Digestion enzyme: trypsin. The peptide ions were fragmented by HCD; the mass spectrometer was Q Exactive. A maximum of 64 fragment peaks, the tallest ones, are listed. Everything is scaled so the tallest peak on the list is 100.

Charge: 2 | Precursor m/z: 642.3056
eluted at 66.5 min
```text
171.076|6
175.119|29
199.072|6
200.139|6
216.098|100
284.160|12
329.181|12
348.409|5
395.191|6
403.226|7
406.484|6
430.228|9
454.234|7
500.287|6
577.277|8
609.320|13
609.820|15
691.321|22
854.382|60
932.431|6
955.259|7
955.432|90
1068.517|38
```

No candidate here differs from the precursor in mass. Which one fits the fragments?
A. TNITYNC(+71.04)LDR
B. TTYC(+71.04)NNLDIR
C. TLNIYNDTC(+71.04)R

Option A. Matched ions (b and y): 10 for A, 2 for B and 3 for C.

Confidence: 0.90
Ions assigned:
y_1 175.12
b_2-NH3 199.07
b_2 216.10
b_3 329.18
y_3 403.23
b_4 430.23
y_4 577.28
y_5 691.32
y_6 854.38
y_7 955.43
y_8 1068.52